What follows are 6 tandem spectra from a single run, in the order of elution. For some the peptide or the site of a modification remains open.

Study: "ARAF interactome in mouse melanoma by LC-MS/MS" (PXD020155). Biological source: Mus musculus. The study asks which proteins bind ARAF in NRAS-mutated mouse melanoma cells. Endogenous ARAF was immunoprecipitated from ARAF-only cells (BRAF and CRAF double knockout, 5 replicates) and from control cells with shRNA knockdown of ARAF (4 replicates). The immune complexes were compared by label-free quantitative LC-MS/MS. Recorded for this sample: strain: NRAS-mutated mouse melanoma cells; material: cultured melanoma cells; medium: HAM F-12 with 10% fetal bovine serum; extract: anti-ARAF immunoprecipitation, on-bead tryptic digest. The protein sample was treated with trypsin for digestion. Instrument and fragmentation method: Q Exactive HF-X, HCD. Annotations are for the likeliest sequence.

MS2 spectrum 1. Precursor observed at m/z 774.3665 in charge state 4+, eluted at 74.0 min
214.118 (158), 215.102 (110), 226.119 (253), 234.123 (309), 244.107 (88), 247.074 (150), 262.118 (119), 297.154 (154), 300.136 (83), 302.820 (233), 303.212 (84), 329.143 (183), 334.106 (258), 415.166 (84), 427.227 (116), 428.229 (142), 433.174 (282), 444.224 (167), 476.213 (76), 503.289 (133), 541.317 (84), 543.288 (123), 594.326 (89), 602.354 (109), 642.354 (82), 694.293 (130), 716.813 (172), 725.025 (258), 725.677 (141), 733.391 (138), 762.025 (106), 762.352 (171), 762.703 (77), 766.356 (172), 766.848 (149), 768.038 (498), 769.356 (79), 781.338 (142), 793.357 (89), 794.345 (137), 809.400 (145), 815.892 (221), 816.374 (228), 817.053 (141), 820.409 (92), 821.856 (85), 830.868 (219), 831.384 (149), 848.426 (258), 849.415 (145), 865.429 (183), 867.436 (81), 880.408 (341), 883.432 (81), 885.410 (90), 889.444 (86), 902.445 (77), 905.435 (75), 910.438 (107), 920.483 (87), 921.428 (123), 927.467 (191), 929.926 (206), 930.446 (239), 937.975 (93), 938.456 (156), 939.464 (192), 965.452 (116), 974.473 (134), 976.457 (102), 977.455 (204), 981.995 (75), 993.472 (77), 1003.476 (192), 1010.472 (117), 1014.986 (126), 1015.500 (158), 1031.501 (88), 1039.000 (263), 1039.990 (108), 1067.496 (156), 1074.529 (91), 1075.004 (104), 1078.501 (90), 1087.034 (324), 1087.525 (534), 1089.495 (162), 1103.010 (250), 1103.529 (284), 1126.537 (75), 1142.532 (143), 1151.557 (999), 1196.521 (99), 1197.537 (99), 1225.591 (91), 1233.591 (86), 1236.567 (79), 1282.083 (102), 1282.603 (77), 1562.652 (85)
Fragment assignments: 1151.557 [y19(2+)] | 768.038 [y19(3+)] | 880.408 [y13(2+)] | 433.174 [b4] | 1039.000 [y16(2+)] | 334.106 [int(SMD)] | 226.119 [int(PGA)] | 1103.010 [y18(2+)] | 830.868 [y12(2+)] | 929.926 [y14(2+)] | 1003.476 [y15(2+)] | 329.143 [int(DVN)] | 444.224 [int(PGAAF)] | 1089.495 [b11] | 938.456 [y8] | 297.154 [int(PGAA)] | 1142.532 [y19-18(2+)] | 781.338 [y11(2+)] | 817.053 [y20(3+)] | 543.288 [int(PGAAFV)] | 921.428 [y8-17] | 1282.083 [y21(2+)] | 1074.529 [y17(2+)] | 793.357 [b7] | 594.326 [y5] | 821.856 [y12-18(2+)] | 303.212 [y2] | 415.166 [b4-18] | 300.136 [b3-18] | 1236.567 [b12] | 476.213 [int(DVNF)]
Possible peptides:
#1 VSMDVNFPGAAFVVVSC(gsh)KESQSGFRK | 85%
Calculated monoisotopic mass: 3093.4358 Da
Intensity explained: 38%
From protein: HECT domain E3 ubiquitin protein ligase 4 (Hectd4, E9Q2E4)
Residues whose order the peaks leave open: V1-D4, S16-K18, E19-Q21, S22-F24, R25-K26

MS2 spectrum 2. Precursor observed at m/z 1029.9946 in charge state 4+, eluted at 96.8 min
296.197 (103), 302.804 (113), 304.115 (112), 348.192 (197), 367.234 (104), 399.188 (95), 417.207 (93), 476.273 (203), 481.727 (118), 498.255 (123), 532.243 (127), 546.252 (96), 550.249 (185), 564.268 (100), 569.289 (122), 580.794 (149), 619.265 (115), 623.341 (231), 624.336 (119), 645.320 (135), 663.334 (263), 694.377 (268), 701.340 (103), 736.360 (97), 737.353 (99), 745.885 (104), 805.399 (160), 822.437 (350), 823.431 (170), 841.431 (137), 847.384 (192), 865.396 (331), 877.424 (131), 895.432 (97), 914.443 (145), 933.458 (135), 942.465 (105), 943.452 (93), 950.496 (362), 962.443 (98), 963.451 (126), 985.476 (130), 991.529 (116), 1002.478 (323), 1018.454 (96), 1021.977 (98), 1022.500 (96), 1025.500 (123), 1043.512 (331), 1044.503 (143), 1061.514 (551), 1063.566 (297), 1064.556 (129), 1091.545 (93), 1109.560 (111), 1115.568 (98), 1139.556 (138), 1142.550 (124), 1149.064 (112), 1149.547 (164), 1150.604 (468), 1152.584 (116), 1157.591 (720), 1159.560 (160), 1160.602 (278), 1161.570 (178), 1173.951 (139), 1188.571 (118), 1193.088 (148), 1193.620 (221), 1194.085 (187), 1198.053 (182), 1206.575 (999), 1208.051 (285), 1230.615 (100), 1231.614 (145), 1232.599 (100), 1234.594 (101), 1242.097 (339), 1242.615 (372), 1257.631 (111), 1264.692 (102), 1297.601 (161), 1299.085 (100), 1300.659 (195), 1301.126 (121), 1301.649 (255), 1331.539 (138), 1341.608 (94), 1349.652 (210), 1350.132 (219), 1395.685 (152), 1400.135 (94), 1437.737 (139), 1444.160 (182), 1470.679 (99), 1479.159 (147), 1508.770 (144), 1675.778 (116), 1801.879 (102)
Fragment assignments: 1206.575 [y22(2+)] | 1157.591 [y22-98(2+)] | 1061.514 [b10] | 1150.604 [y10] | 950.496 [y8] | 822.437 [y7] | 1242.097 [y23(2+)] | 1043.512 [b10-18] | 865.396 [b8] | 1063.566 [y9] | 1160.602 [b11] | 694.377 [y6] | 663.334 [b6] | 623.341 [y5] | 1349.652 [y25(2+)] | 476.273 [y4] | 348.192 [b3] | 1300.659 [b13-18] | 847.384 [b8-18] | 550.249 [b5] | 1198.053 [y22-17(2+)] | 1149.547 [y21-17(2+)] | 1297.601 [y24-17(2+)] | 805.399 [y7-17] | 1193.088 [y23-98(2+)] | 1231.614 [b12] | 1508.770 [y14] | 1437.737 [y13] | 933.458 [y8-17] | 645.320 [b6-18] | 532.243 [b5-18] | 1142.550 [b11-18] | 1025.500 [prec-18(4+)] | 1675.778 [y15] | 304.115 [int(TSD)] | 745.885 [y14-18(2+)] | 367.234 [int(PVVA)] | 296.197 [int(PVV)] | 1801.879 [y17-98] | 1470.679 [y28-17(2+)] | 962.443 [b9] | 399.188 [int(SDPV)] | 1400.135 [y26(2+)] | 417.207 [b4-18]
Possible peptides:
#1 VFTSDISDPVVASTSQAPGMNLSHS(ph)ASSLSLQQAFSELK | 45%
#2 VFTSDISDPVVASTSQAPGMNLS(ph)HSASSLSLQQAFSELK | 35%
#3 VFTSDISDPVVASTSQAPGMNLSHSAS(ph)SLSLQQAFSELK | 10%
#4 VFTSDISDPVVASTSQAPGMNLSHSASS(ph)LSLQQAFSELK | 5%
The doubt is over which residue is modified.
From protein: Serine/threonine-protein kinase WNK1 (Wnk1, P83741)

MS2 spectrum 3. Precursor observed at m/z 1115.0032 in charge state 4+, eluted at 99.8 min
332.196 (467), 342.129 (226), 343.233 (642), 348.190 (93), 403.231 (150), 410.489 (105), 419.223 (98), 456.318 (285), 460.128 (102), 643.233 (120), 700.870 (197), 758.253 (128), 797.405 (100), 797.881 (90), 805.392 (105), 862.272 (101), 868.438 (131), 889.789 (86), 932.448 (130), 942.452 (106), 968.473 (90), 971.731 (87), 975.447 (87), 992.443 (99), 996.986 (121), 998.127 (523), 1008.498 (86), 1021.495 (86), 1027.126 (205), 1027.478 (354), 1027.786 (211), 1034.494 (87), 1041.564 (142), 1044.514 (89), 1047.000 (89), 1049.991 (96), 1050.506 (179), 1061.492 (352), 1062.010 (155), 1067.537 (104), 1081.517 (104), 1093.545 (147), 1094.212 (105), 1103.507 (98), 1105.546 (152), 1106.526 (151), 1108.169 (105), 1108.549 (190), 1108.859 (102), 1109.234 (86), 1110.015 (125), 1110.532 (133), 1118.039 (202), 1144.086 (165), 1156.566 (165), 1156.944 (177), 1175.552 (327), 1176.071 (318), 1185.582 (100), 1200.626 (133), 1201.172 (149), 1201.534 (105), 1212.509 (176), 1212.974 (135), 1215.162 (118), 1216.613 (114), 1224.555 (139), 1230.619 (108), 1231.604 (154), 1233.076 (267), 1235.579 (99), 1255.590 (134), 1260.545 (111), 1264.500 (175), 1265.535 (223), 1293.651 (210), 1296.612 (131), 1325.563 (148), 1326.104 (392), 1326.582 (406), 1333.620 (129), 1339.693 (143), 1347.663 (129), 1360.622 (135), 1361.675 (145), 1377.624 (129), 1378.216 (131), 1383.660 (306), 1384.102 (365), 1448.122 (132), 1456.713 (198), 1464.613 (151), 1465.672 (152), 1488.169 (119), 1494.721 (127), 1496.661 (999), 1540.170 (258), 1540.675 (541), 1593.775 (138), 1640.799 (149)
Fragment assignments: 1496.661 [y25(2+)] | 343.233 [y3] | 1540.675 [y26(2+) M+1] | 998.127 [y25(3+)] | 332.196 [b3] | 1326.104 [y22(2+)] | 1061.492 [y18(2+)] | 1175.552 [y20(2+)] | 456.318 [y4] | 1233.076 [y21(2+)] | 1540.170 [y26(2+)] | 342.129 [int(PED)] | 1293.651 [y11] | 1027.126 [y26(3+)] | 1118.039 [y19(2+)] | 1456.713 [y12] | 1264.500 [b11] | 1464.613 [b13] | 403.231 [b4] | 1041.564 [y9] | 1224.555 [y21-17(2+)] | 1593.775 [y13] | 1448.122 [y24(2+)] | 868.438 [y15(2+)] | 932.448 [y16(2+)] | 758.253 [int(PEDWDD)] | 996.986 [y17(2+)] | 643.233 [int(PEDWD)] | 1488.169 [y25-17(2+)] | 805.392 [b7] | 460.128 [int(NDDD)] | 797.405 [y13(2+)]
Possible peptides:
#1 AFLATDWNDDDLSPEDWDDLEEQAAHYHDDDELILPVK at M+1 | 99%
Calculated monoisotopic mass: 4454.9615 Da
Intensity explained: 46%
From protein: BC005685 protein (BC005685, Q99J11)
Residues whose order the peaks leave open: A1-L3, T5-W7, N8-D11, E15-D16, H28-D29, D30-I34, P36-K38

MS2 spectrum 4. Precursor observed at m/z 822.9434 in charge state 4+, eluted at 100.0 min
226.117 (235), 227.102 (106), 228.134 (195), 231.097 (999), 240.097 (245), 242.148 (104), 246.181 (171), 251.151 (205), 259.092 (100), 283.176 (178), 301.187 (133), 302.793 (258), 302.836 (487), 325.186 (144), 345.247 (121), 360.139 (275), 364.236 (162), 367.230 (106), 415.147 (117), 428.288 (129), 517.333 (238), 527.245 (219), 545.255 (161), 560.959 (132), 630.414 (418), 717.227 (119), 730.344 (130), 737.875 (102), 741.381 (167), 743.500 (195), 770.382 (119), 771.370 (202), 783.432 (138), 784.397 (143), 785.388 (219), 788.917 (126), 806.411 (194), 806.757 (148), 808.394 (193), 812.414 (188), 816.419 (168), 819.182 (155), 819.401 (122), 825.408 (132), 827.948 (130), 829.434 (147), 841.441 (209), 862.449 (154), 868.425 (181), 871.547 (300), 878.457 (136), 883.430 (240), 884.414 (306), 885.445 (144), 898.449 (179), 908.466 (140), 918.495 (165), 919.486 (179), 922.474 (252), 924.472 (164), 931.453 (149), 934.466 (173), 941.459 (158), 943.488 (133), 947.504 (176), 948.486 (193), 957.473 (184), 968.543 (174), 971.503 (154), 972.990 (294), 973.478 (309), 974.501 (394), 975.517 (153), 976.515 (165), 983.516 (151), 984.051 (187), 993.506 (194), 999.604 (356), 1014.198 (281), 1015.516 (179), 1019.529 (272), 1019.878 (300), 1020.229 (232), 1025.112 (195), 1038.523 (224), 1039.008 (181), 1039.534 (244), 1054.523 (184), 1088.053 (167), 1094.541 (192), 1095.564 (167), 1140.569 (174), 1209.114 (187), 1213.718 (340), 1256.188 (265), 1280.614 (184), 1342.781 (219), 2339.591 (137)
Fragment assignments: 231.097 [b2] | 630.414 [y6] | 999.604 [y9] | 871.547 [y8] | 972.990 [b17(2+)] | 360.139 [b3] | 1256.188 [y22(2+)] | 517.333 [y5] | 1342.781 [y12] | 743.500 [y7] | 246.181 [y2] | 345.247 [y3]
Possible peptides:
#1 TEESSELSNYVIKVDHLETIQQLLTAVVK at M+2 | 90%
Calculated monoisotopic mass: 3285.7344 Da
Intensity explained: 20%
From protein: YEATS domain-containing protein 2 (Yeats2, Q3TUF7)
Residues whose order the peaks leave open: T1-E2, S4-L7, S8-L17, E18-I20, T25-A26, V28-K29

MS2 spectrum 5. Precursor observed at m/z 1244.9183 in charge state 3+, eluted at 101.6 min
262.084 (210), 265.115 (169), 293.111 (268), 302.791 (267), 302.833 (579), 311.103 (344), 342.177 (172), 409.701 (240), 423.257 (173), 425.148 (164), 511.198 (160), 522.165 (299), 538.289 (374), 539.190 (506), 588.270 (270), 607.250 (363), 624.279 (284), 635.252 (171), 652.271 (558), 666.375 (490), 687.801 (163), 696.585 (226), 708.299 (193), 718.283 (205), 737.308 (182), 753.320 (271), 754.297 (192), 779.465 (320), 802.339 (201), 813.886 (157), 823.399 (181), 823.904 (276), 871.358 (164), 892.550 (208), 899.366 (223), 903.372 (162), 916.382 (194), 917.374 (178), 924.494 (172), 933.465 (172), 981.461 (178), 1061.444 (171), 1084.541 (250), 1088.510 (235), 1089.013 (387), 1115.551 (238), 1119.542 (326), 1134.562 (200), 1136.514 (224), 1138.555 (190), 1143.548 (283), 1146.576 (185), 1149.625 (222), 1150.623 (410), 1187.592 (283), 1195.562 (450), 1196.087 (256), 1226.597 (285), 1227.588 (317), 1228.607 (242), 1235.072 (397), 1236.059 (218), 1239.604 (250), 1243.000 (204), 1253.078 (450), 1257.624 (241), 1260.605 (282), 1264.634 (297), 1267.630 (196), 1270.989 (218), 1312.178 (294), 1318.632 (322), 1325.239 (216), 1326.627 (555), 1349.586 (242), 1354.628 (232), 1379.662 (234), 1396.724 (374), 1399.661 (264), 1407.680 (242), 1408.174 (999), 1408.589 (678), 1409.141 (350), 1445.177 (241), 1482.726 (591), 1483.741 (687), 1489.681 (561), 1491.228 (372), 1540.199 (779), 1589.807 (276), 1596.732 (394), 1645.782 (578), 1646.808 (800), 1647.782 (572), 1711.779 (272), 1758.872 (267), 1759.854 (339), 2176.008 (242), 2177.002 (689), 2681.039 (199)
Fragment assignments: 1408.174 [y23(2+)] | 1646.808 [y13] | 1540.199 [y25(2+)] | 2177.002 [y18] | 1483.741 [y12] | 1489.681 [y24(2+)] | 652.271 [b5] | 1326.627 [y22(2+)] | 539.190 [b4] | 666.375 [y5] | 1195.562 [y20(2+)] | 1253.078 [y21(2+)] | 1150.623 [y9] | 1596.732 [y26(2+)] | 1089.013 [y18(2+)] | 538.289 [y4] | 1396.724 [y11] | 311.103 [b2] | 1759.854 [y14] | 779.465 [y6] | 522.165 [b4-17] | 624.279 [a5] | 823.904 [y13(2+)] | 753.320 [b6] | 1399.661 [y23-17(2+)] | 1379.662 [y11-17] | 899.366 [b7-17] | 262.084 [int(M(ox)N)] | 892.550 [y7] | 916.382 [b7] | 1138.555 [y19(2+)] | 423.257 [y3] | 342.177 [int(NNI)] | 1061.444 [b8-18] | 635.252 [b5-17] | 265.115 [int(TY)] | 425.148 [b3] | 511.198 [a4]
Possible peptides:
#1 YM(ox)NNITYYFDNVSSNEIYSMDQ(deam)ELLKDYIK at M+2 | 50%
#2 YM(ox)NNITYYFDNVSSN(deam)EIYSMDQELLKDYIK at M+2 | 40%
From protein: La-related protein 1 (Larp1, Q6ZQ58)

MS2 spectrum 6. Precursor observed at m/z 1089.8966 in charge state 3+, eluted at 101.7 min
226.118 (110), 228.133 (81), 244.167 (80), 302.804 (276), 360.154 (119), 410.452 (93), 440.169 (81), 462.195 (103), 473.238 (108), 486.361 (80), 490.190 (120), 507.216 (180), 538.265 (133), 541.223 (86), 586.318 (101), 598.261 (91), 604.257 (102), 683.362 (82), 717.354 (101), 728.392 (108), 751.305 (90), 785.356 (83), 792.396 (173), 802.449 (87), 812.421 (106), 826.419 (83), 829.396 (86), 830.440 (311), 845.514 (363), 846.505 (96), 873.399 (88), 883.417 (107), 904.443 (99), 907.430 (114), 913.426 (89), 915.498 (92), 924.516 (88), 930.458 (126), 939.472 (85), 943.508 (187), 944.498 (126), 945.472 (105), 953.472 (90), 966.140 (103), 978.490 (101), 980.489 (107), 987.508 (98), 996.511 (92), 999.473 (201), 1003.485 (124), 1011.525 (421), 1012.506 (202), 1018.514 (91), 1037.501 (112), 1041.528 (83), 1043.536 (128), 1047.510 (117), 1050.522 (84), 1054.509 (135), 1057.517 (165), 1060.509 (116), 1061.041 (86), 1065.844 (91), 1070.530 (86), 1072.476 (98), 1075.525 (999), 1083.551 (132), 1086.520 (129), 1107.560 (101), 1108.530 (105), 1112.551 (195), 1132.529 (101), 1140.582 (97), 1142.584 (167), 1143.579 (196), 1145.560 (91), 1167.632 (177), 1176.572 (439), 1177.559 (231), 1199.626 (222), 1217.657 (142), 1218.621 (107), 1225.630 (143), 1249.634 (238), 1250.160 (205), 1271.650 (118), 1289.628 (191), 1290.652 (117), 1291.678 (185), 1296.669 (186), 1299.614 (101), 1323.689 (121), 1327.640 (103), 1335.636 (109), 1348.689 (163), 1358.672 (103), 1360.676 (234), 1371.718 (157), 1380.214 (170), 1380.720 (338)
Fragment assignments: 1075.525 [y9] | 1176.572 [y10] | 1011.525 [y9-64] | 1380.720 [y25(2+)] | 1360.676 [y12] | 1199.626 [y22(2+)] | 1250.160 [y23(2+)] | 1289.628 [y11] | 507.216 [b5] | 1167.632 [y22-64(2+)] | 792.396 [y6] | 1057.517 [y9-18] | 1371.718 [y25-18(2+)] | 538.265 [y9(2+)] | 1083.551 [prec-18(3+)] | 1323.689 [y24(2+)] | 490.190 [b5-17] | 1271.650 [y11-18] | 907.430 [y7] | 980.489 [b19-18(2+)] | 945.472 [b18-17(2+)] | 978.490 [y8] | 1107.560 [y20(2+)] | 904.443 [b17(2+)] | 598.261 [int(PADWQ)] | 751.305 [b7-17] | 228.133 [int(AGV)]
Possible peptides:
#1 YGTNANFTLAQ(deam)LDRLAGVALTPADWQM(ox)IAK at M+1 | 70%
#2 YGTNANFTLAQLDRLAGVALTPADWQM(ox)IAK at M+2 | 20%
The extra dalton could be deamidation or an isotope peak.
From protein: Putative gag-pol protein (gag-pol, A0A346I7J8)